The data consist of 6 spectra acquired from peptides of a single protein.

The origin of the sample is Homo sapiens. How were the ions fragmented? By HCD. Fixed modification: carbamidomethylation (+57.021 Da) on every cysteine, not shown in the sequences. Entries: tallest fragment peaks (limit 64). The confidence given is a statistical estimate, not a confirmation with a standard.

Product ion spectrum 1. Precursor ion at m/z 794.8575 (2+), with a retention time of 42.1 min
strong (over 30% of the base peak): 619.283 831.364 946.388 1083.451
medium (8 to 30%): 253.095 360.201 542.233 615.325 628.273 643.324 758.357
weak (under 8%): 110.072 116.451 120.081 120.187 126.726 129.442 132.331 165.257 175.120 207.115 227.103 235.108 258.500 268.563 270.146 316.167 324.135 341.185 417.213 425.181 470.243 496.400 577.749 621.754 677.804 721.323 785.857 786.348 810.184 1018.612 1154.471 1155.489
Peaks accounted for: 175.120 (y1 +R) | 360.201 (y3 +NA) | 619.283 (y6 +SGD) | 831.364 (y8 +PD) | 946.388 (y9 +D) | 1083.451 (y10 +H) | 542.233 (y10^2) | 577.749 (y11^2 +A) | 628.273 (y12^2 +T) | 677.804 (y13^2 +V) | 721.323 (y14^2 +S) | 235.108 (b2 +FS) | 643.324 (b6) | 758.357 (b7 +D) | 316.167 (b3-H2O) | 417.213 (b4-H2O) | 207.115 (a2) | 615.325 (a6) | 785.857 (precursor-H2O^2) | 786.348 (precursor-NH3^2) | 253.095 (HD internal) | 324.135 (AHD internal) | 425.181 (TAHD internal) | 110.072 (imm H) | 120.081 (imm F)
Call: FSVTAHDPDSGDNAR
Estimated probability: 99%
Close rivals: none

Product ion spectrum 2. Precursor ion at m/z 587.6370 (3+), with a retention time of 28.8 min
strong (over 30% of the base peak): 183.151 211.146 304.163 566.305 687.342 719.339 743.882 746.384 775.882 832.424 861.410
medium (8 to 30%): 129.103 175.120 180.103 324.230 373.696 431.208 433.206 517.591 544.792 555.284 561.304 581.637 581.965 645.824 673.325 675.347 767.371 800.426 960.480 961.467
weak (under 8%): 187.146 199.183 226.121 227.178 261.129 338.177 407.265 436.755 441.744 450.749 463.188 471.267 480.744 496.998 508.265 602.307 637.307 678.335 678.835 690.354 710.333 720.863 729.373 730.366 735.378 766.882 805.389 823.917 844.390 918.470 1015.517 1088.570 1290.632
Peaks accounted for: 175.120 (y1 +R) | 304.163 (y2 +E) | 433.206 (y3 +E) | 561.304 (y4 +K) | 675.347 (y5 +N) | 338.177 (y5^2) | 746.384 (y6 +A) | 373.696 (y6^2) | 861.410 (y7 +D) | 431.208 (y7^2) | 960.480 (y8 +V) | 480.744 (y8^2) | 1088.570 (y9 +K) | 544.792 (y9^2) | 602.307 (y10^2 +D) | 1290.632 (y11 +S) | 645.824 (y11^2) | 719.339 (y12^2 +M(+15.99)) | 775.882 (y13^2 +L) | 517.591 (y13^3) | 832.424 (y14^2 +L) | 555.284 (y14^3) | 211.146 (b2 +PL) | 324.230 (b3 +L) | 471.267 (b4 +M(+15.99)) | 673.325 (b6 +SD) | 450.749 (b8^2 +KV) | 1015.517 (b9 +D) | 508.265 (b9^2) | 729.373 (b13^2) | 844.390 (y7-NH3) | 637.307 (y11-NH3^2) | 687.342 (y12-CH4SO^2) | 710.333 (y12-H2O^2) | 743.882 (y13-CH4SO^2) | 766.882 (y13-H2O^2) | 767.371 (y13-NH3^2) | 800.426 (y14-CH4SO^2) | 823.917 (y14-NH3^2) | 407.265 (b4-CH4SO) | 441.744 (b8-H2O^2) | 720.863 (b13-NH3^2) | 183.151 (a2) | 566.305 (precursor-CH4SO^3) | 581.637 (precursor-H2O^3) | 581.965 (precursor-NH3^3) | 199.183 (LL-CO internal) | 227.178 (LL internal) | 261.129 (LM(+15.99) internal) | 463.188 (LM(+15.99)SD internal)
Call: PLLM(+15.99)SDKVDANKEER
Estimated probability: 99%
Close rivals: none

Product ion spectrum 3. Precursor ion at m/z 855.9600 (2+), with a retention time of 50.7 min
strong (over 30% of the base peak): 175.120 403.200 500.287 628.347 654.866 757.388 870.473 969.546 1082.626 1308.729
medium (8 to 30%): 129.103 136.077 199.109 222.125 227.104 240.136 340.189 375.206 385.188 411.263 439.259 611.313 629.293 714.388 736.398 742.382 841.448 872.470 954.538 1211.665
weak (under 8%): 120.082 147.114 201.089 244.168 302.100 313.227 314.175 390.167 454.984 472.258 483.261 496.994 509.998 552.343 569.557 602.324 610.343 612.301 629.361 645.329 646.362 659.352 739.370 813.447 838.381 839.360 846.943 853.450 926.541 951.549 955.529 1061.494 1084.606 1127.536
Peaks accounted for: 175.120 (y1 +R) | 500.287 (y4 +PLD) | 628.347 (y5 +Q) | 757.388 (y6 +E) | 870.473 (y7 +L) | 969.546 (y8 +V) | 1082.626 (y9 +L) | 1211.665 (y10 +E) | 1308.729 (y11 +P) | 654.866 (y11^2) | 736.398 (y12^2 +Y) | 240.136 (b2 +(-17.03)-QK) | 403.200 (b3 +Y) | 629.293 (b5 +PE) | 742.382 (b6 +L) | 841.448 (b7 +V) | 954.538 (b8 +L) | 483.261 (y4-NH3) | 610.343 (y5-H2O) | 611.313 (y5-NH3) | 739.370 (y6-H2O) | 853.450 (y7-NH3) | 222.125 (b2-H2O) | 385.188 (b3-H2O) | 375.206 (a3) | 714.388 (a6) | 926.541 (a8) | 199.109 (PE-CO internal) | 227.104 (PE internal) | 340.189 (PEL internal) | 390.167 (YPE internal) | 439.259 (PELV internal) | 552.343 (PELVL internal) | 136.077 (imm Y)
Call: (-17.03)-QKYPELVLEQPLDR
Estimated probability: 99%
Close rivals: none

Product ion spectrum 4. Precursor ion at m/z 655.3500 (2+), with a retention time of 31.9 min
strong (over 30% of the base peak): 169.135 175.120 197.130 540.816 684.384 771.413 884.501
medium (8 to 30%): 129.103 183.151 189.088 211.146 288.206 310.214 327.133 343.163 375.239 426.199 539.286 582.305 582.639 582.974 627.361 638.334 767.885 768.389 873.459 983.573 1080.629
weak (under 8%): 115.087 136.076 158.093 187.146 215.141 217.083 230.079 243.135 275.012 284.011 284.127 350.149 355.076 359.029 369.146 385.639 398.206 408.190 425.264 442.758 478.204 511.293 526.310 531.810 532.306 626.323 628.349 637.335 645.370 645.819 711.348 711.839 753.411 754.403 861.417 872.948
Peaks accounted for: 175.120 (y1 +R) | 288.206 (y2 +I) | 425.264 (y3 +H) | 526.310 (y4 +T) | 627.361 (y5 +T) | 684.384 (y6 +G) | 771.413 (y7 +S) | 884.501 (y8 +L) | 442.758 (y8^2) | 983.573 (y9 +V) | 1080.629 (y10 +P) | 540.816 (y10^2) | 230.079 (b3 +GGD) | 327.133 (b4 +P) | 426.199 (b5 +V) | 539.286 (b6 +L) | 626.323 (b7 +S) | 158.093 (y1-NH3) | 753.411 (y7-H2O) | 754.403 (y7-NH3) | 531.810 (y10-H2O^2) | 532.306 (y10-NH3^2) | 408.190 (b5-H2O) | 398.206 (a5) | 511.293 (a6) | 169.135 (PV-CO internal) | 197.130 (PV internal) | 310.214 (PVL internal)
Call: GGDPVLSGTTHIR
Estimated probability: 99%
Close rivals: none

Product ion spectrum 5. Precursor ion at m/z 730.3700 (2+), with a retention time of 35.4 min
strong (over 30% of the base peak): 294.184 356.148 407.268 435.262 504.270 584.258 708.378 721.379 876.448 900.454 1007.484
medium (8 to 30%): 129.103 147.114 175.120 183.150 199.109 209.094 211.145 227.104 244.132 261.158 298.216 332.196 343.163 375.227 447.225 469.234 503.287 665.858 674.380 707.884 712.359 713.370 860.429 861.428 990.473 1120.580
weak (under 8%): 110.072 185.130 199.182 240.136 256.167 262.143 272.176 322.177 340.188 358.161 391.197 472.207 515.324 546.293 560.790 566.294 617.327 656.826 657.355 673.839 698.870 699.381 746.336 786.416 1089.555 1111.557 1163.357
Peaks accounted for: 147.114 (y1 +K) | 261.158 (y2 +N) | 332.196 (y3 +A) | 447.225 (y4 +D) | 546.293 (y5 +V) | 674.380 (y6 +K) | 876.448 (y8 +SD) | 1007.484 (y9 +M) | 1120.580 (y10 +L) | 560.790 (y10^2) | 617.327 (y11^2 +L) | 665.858 (y12^2 +P) | 227.104 (b2 +EP) | 340.188 (b3 +L) | 129.103 (y1-H2O) | 244.132 (y2-NH3) | 657.355 (y6-NH3) | 990.473 (y9-NH3) | 209.094 (b2-H2O) | 322.177 (b3-H2O) | 435.262 (b4-H2O) | 1111.557 (b10-NH3) | 199.109 (a2) | 721.379 (precursor-H2O^2) | 183.150 (PL-CO internal) | 211.145 (PL internal)
Call: EPLLMSDKVDANK
Estimated probability: 90%
Close rivals: none

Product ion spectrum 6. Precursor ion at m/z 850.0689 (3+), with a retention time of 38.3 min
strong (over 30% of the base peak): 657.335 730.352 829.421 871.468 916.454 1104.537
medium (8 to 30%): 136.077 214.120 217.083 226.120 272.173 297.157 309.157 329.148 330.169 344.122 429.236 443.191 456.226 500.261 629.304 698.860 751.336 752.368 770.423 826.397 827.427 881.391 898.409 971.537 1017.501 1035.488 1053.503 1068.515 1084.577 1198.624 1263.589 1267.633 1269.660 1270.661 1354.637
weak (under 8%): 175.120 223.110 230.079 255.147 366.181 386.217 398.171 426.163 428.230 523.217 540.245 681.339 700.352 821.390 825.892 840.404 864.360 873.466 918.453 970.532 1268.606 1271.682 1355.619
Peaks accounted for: 175.120 (y1 +R) | 272.173 (y2 +P) | 386.217 (y3 +N) | 500.261 (y4 +N) | 629.304 (y5 +E) | 730.352 (y6 +T) | 829.421 (y7 +V) | 916.454 (y8 +S) | 1017.501 (y9 +T) | 1104.537 (y10 +S) | 1354.637 (y12 +SY) | 825.892 (y15^2 +PQA) | 1053.503 (y19^2) | 214.120 (b2 +VN) | 329.148 (b3 +D) | 443.191 (b4 +N) | 540.245 (b5 +P) | 751.336 (b7 +PN) | 898.409 (b8 +F) | 255.147 (y2-NH3) | 426.163 (b4-NH3) | 523.217 (b5-NH3) | 881.391 (b8-NH3) | 1263.589 (b12-H2O) | 226.120 (PQ internal) | 230.079 (ND internal) | 297.157 (PQA internal) | 309.157 (NPP internal) | 330.169 (VTE internal) | 344.122 (NDN internal) | 456.226 (PPNF internal) | 681.339 (PPNFPQ internal) | 136.077 (imm Y) | 826.397 (y15^2 M+1)
Call: VNDNPPNFPQASYSTSVTENNPR
Estimated probability: 99%
Close rivals: none

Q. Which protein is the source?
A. Protocadherin gamma-A5 (PCDHGA5, Q9Y5G8).

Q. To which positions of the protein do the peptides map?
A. QKYPELVLEQPLDR (189-202), GGDPVLSGTTHIR (217-229), VNDNPPNFPQASYSTSVTENNPR (445-467), FSVTAHDPDSGDNAR (472-486), EPLLMSDKVDANK (789-801), PLLMSDKVDANKEER (790-804).

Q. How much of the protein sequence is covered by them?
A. They cover 81 of 931 residues (9%).